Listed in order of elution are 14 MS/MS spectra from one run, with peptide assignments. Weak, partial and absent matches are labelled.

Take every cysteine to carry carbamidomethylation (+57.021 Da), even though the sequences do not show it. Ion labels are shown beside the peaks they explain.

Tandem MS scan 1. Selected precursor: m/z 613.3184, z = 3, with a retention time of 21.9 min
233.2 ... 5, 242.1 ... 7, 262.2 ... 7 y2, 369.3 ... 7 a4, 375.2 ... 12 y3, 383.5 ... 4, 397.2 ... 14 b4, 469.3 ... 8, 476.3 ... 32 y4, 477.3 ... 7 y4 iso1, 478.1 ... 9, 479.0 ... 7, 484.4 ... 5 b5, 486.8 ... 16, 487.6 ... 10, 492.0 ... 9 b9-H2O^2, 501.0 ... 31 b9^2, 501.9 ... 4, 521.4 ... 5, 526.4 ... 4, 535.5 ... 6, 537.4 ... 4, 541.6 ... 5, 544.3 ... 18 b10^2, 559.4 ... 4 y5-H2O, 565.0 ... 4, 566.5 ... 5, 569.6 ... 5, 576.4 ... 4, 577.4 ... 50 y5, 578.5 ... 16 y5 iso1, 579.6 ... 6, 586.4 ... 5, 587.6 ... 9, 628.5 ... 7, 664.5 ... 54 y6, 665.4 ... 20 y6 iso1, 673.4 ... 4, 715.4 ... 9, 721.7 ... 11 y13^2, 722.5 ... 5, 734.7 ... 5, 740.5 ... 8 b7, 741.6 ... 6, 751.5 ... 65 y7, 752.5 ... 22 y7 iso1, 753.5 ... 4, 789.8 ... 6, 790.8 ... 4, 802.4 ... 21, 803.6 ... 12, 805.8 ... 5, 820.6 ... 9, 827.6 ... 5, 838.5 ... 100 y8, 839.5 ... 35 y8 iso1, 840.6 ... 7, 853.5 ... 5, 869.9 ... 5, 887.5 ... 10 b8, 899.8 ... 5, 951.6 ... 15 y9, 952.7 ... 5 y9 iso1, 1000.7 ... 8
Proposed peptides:
1) TSAHSKQFLSSSTTISR [99%]
Modified residues: none
Elemental formula: C77H128N24O28
Precursor mass error: +0.2 ppm
Matched intensity: 68%
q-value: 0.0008
Precursor neutral mass: 1836.933 Da

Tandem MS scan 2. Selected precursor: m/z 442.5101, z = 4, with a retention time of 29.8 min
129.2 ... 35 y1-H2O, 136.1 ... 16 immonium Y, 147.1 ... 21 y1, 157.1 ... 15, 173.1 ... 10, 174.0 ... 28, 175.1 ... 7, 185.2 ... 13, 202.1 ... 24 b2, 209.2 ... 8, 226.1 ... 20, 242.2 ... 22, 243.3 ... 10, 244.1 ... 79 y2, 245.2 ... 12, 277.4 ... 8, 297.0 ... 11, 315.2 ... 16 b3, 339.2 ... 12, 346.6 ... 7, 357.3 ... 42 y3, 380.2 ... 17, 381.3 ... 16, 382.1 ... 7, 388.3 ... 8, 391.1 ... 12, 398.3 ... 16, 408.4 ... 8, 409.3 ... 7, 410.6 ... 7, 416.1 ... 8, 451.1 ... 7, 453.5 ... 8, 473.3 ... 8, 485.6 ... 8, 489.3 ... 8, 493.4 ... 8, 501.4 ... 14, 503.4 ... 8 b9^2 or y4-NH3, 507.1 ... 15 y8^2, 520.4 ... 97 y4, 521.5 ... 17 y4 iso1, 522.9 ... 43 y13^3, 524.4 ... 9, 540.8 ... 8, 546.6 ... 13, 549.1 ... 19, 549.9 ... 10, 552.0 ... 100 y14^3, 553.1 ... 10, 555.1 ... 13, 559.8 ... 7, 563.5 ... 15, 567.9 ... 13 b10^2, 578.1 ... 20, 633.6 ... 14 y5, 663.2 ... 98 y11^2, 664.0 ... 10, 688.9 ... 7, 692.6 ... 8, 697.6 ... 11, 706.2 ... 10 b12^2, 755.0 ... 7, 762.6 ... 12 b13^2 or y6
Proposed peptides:
1) NSLKPSKIHELYLPK [99%]
Modified residues: none
Elemental formula: C82H135N21O22
Precursor mass error: +1.3 ppm
Matched intensity: 56%
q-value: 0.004
Precursor neutral mass: 1766.011 Da

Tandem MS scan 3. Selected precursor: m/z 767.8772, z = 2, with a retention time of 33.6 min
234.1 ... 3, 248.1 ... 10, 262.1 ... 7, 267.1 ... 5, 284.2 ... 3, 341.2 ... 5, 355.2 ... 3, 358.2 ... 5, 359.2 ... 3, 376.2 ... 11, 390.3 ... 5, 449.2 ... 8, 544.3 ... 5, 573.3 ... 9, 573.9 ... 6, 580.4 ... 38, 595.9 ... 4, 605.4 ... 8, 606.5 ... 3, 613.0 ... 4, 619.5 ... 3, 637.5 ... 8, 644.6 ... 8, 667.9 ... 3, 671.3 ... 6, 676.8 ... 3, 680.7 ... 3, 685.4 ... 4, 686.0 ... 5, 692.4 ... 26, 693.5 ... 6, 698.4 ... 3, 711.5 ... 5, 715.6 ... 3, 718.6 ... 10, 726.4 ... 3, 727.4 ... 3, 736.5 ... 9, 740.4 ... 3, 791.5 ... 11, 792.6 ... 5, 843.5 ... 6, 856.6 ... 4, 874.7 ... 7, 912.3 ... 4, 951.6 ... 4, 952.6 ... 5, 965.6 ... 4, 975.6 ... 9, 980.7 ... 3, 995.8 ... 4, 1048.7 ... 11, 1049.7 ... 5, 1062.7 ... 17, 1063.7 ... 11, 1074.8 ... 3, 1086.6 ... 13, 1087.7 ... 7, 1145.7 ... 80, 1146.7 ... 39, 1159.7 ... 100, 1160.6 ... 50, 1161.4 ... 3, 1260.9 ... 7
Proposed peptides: unassigned
Precursor neutral mass: 1533.740 Da

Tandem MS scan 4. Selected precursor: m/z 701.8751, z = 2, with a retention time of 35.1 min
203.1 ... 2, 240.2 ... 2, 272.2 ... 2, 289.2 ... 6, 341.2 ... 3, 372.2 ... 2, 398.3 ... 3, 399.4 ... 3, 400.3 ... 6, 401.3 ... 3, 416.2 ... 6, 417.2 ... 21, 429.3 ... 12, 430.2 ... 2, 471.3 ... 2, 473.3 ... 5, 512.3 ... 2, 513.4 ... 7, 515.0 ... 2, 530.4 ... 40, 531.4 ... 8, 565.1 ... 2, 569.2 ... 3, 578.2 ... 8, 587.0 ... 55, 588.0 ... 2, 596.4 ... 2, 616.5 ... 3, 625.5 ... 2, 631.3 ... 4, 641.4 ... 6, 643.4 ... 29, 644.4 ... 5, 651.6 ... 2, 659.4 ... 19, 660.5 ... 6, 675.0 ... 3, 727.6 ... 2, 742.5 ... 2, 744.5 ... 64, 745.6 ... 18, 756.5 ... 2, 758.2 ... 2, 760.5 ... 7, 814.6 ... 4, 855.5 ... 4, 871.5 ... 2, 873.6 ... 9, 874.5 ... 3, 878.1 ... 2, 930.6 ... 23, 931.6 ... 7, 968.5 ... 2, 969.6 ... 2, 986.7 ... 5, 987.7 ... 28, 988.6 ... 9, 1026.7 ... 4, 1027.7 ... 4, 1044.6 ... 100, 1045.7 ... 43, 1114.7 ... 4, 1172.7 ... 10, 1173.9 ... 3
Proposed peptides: no peptide assigned
Precursor neutral mass: 1401.736 Da

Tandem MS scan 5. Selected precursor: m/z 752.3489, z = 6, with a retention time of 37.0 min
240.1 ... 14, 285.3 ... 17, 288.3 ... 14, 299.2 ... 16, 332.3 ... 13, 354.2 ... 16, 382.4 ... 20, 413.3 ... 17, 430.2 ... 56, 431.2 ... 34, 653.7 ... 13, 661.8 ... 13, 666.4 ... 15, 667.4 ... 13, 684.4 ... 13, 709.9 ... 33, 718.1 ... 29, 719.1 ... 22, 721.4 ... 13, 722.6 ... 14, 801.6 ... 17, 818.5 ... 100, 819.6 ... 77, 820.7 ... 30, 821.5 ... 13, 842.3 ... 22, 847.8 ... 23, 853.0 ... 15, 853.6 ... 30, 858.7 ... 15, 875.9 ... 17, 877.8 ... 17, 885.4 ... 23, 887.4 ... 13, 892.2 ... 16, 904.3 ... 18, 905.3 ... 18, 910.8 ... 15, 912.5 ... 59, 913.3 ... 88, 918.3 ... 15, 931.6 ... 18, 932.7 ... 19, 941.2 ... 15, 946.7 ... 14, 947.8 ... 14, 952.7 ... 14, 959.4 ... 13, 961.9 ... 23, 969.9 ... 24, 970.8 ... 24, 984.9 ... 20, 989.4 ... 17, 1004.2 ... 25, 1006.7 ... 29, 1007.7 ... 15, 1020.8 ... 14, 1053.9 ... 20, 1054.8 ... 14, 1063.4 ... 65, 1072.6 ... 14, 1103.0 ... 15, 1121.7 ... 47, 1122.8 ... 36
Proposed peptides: none found
Precursor neutral mass: 4508.050 Da

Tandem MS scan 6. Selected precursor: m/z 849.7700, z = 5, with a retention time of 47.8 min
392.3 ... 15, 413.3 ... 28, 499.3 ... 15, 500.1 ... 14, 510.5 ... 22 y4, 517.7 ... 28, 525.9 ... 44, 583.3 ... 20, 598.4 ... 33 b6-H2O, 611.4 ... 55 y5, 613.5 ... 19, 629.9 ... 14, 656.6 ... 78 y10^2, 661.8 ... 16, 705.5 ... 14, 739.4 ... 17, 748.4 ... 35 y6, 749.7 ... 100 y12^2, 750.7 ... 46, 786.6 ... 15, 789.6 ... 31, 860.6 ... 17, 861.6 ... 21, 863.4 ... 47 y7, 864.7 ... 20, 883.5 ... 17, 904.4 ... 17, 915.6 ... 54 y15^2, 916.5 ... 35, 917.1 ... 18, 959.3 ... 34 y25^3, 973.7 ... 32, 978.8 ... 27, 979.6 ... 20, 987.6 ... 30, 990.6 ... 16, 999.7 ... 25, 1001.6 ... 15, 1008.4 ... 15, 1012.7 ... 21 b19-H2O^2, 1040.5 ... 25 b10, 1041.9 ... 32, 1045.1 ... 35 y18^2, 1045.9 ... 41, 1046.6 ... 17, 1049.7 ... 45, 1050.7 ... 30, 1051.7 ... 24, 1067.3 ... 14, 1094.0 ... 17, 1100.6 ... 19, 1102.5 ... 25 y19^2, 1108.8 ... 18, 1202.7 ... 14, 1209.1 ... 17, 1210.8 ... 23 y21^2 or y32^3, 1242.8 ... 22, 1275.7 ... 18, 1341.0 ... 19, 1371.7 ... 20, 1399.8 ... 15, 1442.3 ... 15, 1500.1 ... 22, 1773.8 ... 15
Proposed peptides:
1) TVTNAEGHTETTKEVVKSEDGSDCGDADFDWDHTFSTR [90%]
Modified residues: only the fixed ones
Elemental formula: C176H262N50O71S
Precursor mass error: -0.3 ppm
Matched intensity: 35%
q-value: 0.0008
Precursor neutral mass: 4243.814 Da

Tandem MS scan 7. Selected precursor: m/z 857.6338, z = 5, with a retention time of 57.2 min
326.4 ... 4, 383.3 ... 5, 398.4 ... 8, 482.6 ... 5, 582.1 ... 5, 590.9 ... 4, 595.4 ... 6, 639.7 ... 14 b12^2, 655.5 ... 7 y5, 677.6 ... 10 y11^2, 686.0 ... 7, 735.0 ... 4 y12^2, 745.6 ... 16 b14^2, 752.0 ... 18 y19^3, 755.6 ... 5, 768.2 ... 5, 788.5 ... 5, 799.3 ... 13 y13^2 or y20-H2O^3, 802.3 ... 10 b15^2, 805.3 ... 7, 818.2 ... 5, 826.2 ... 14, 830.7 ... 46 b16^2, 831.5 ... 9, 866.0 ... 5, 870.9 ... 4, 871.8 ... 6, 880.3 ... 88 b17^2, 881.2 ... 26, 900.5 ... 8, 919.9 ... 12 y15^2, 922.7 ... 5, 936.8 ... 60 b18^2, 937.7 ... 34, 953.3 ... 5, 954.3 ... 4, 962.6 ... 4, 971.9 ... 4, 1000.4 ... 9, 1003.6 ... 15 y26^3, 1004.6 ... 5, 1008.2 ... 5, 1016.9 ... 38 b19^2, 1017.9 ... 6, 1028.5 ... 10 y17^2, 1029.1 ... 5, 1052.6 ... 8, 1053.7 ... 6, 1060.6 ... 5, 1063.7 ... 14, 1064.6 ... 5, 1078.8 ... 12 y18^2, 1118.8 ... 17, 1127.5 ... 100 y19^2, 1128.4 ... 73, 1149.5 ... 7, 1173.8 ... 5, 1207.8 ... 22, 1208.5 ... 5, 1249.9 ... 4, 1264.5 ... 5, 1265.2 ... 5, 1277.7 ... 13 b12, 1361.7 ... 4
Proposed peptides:
1) KPPDADGCLHADPDLGVLCPTGCQLQDTLVKQERPVRK [90%]
Modified residues: only the fixed ones
Elemental formula: C181H299N55O59S3
Precursor mass error: +1.8 ppm
Matched intensity: 54%
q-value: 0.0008
Precursor neutral mass: 4283.133 Da

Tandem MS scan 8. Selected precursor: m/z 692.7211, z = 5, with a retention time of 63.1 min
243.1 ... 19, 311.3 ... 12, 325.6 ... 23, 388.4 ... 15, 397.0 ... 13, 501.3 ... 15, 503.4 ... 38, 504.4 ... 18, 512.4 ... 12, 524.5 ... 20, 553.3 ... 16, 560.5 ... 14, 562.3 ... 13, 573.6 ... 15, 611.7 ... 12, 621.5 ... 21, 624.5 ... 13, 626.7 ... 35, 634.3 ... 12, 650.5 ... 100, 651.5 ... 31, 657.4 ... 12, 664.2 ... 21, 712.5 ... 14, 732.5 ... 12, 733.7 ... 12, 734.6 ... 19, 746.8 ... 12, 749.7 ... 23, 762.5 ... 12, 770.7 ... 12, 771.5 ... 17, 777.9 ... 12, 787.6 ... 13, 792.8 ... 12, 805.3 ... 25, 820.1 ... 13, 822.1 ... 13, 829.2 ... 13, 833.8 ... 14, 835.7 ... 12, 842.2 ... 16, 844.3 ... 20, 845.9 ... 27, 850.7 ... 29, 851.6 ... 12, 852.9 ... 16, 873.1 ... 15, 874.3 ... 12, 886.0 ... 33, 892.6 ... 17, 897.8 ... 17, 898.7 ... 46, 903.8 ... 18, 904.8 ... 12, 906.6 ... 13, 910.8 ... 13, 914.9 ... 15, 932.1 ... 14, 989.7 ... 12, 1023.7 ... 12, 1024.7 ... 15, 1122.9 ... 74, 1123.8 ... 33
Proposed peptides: no reliable match
Precursor neutral mass: 3458.569 Da

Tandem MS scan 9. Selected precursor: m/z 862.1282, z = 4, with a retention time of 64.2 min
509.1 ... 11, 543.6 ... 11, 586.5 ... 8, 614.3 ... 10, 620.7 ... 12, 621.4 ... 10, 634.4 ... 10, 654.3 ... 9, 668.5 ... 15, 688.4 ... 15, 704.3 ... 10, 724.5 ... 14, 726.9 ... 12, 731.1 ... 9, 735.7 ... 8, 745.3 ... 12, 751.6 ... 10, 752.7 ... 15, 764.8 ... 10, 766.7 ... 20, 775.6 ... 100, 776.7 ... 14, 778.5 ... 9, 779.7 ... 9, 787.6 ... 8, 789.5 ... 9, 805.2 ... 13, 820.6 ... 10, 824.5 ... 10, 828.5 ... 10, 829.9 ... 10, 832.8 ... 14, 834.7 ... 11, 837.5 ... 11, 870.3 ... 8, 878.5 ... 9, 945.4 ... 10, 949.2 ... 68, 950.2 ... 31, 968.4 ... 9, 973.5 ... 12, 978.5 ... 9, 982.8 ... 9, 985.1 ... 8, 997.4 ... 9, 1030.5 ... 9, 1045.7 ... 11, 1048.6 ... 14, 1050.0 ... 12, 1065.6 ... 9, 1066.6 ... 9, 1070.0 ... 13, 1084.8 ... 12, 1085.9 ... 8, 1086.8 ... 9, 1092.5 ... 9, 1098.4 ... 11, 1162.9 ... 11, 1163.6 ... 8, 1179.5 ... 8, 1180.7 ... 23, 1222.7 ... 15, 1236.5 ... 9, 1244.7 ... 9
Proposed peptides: none found
Precursor neutral mass: 3444.484 Da

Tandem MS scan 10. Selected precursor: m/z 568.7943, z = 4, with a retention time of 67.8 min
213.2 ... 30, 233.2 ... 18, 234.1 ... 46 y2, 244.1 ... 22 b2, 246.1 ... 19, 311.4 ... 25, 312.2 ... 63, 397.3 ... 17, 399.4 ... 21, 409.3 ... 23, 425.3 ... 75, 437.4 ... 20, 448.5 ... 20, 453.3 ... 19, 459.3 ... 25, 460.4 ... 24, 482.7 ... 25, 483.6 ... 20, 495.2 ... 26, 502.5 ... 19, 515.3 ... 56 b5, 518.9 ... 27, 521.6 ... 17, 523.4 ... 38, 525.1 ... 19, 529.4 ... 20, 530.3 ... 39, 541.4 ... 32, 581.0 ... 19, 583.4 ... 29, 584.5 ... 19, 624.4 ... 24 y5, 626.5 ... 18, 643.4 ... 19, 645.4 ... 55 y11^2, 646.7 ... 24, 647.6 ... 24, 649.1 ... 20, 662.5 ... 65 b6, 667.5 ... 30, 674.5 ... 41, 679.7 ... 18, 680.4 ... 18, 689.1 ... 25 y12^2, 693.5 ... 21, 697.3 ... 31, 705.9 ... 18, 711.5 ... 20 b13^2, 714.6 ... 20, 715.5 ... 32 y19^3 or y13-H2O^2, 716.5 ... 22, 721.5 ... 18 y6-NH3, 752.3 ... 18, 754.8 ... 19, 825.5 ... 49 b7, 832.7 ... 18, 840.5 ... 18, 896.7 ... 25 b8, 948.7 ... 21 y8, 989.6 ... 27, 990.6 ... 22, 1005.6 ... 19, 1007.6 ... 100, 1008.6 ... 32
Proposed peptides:
1) KDAEAFYASEVLPINFKDSK [95%]
Modified residues: none
Elemental formula: C104H158N24O33
Precursor mass error: +2.5 ppm
Matched intensity: 25%
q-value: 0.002
Protein's organism: Ovis aries
Precursor neutral mass: 2271.148 Da

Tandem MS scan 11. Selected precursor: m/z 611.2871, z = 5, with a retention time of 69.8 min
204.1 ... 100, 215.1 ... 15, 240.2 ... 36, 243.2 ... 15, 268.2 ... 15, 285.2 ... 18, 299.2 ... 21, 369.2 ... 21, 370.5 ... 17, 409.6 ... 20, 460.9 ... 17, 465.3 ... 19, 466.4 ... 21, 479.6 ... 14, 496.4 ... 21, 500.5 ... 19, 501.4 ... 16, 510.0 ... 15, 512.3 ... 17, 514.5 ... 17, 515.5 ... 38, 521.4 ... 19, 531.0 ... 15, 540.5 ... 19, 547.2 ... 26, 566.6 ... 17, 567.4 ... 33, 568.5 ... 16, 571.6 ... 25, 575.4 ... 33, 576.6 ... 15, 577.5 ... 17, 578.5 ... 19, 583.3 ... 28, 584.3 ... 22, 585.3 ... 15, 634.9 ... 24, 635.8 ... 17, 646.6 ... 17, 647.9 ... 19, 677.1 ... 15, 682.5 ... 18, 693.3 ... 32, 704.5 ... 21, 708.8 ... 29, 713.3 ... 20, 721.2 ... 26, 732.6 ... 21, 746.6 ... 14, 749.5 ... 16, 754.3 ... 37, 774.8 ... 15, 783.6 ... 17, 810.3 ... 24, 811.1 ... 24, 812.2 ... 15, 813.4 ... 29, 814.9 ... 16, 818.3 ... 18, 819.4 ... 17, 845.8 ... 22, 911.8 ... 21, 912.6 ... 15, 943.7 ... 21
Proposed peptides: unassigned
Precursor neutral mass: 3051.399 Da

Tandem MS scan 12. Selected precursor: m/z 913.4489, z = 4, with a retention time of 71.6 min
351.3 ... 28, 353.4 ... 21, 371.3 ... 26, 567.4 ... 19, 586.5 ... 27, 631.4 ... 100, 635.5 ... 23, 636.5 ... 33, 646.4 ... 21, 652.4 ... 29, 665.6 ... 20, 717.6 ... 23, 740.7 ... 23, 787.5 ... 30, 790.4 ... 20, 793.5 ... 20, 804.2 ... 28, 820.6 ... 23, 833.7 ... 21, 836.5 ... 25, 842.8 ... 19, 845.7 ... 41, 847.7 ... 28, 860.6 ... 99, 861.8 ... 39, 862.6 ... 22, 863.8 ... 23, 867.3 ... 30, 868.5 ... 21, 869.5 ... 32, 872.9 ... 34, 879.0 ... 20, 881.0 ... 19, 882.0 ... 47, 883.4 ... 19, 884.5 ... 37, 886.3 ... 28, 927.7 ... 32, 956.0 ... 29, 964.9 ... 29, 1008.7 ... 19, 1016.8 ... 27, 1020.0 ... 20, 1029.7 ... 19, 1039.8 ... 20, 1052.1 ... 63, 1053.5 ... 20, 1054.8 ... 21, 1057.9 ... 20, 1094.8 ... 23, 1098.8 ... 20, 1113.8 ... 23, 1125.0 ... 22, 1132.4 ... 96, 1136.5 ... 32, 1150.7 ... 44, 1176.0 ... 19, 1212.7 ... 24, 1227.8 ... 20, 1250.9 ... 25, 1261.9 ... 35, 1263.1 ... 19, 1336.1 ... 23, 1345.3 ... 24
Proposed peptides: no peptide assigned
Precursor neutral mass: 3649.766 Da

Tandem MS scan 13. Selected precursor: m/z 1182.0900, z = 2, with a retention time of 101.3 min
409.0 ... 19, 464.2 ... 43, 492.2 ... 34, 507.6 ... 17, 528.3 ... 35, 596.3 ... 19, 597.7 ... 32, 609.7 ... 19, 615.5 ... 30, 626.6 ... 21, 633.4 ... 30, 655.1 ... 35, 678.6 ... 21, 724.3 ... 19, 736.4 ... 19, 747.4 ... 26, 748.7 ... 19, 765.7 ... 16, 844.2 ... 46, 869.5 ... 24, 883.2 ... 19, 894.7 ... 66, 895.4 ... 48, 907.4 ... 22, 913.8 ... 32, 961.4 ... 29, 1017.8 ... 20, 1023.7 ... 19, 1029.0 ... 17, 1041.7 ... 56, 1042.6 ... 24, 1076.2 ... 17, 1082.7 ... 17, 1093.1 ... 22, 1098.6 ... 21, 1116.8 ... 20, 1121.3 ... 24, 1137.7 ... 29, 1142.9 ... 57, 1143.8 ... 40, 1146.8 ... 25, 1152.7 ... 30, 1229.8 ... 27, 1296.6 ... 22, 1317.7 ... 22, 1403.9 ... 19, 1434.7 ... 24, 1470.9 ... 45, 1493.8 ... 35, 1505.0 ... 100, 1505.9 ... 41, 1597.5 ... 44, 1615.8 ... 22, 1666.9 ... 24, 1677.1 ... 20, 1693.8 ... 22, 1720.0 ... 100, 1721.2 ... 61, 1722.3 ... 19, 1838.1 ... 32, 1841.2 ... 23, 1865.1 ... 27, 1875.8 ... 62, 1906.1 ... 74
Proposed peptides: no confident match
Precursor neutral mass: 2362.165 Da

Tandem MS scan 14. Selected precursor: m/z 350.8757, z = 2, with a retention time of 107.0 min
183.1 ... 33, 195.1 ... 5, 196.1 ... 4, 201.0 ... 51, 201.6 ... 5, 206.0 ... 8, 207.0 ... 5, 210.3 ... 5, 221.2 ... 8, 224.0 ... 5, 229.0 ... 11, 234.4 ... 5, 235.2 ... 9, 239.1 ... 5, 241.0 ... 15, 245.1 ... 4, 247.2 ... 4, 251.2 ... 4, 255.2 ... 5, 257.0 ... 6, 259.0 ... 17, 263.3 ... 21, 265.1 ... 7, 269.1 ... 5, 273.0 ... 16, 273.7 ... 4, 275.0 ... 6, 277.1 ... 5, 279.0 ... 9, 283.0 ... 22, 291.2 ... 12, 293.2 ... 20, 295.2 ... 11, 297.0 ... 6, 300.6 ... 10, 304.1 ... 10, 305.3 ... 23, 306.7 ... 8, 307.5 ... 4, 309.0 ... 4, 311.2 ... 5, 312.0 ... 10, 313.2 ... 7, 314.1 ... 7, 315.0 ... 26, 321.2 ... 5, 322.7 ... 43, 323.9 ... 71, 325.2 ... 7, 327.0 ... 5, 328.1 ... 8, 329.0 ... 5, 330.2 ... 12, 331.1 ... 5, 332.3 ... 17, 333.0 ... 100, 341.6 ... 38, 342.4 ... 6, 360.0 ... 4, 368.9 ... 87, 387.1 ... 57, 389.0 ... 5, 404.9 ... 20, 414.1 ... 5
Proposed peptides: no peptide assigned
Precursor neutral mass: 699.737 Da

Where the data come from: In terms of species, the sample is from Ovis aries. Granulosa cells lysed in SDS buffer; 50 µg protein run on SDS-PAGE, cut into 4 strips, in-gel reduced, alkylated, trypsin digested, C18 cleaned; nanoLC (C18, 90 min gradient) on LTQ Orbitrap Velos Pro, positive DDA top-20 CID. Sample conditions: strain: Ile-de-France; material: granulosa cells from preovulatory follicles; fraction: gel band 2. The protease used was trypsin. MS/MS acquired on LTQ Orbitrap Velos. MS2 resolution: low (0.5 m/z tolerance).